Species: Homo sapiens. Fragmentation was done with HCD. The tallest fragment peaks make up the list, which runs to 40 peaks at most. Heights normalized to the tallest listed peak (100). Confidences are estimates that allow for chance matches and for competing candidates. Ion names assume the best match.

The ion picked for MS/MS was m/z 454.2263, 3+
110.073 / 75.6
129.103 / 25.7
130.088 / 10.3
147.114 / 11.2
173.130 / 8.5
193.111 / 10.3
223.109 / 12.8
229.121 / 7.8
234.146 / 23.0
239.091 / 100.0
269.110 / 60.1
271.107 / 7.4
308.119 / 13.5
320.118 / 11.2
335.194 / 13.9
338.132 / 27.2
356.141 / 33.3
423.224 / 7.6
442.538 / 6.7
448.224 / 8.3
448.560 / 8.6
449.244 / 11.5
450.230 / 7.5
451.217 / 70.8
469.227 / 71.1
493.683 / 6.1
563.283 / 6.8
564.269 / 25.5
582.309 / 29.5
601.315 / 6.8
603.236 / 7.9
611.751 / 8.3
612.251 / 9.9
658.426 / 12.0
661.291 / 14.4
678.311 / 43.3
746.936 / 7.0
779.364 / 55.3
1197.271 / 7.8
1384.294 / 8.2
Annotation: 147.114 y1+ +K, 234.146 y2+ +S, 335.194 y3+ +T, 450.230 y4+ +N(deam), 564.269 y5+ +N, 678.311 y6+ +N, 779.364 y7+ +T, 269.110 b2+ +HM, 356.141 b3+ +S, 469.227 b4+ +I, 582.309 b5+ +L, 129.103 y1-H2O+, 130.088 y1-NH3+, 661.291 y6-NH3+, 338.132 b3-H2O+, 451.217 b4-H2O+, 448.224 precursor-H2O+++, 110.073 Imm-H, 448.560 precursor-H2O+++ 13C
Proposed peptide: HMSILTNNN(deam)TSK
Posterior probability: 45%
Not ruled out: HMSILTNN(deam)NTSK [30%]; HMSILTN(deam)NNTSK [25%]
Observed mass: 1359.657 Da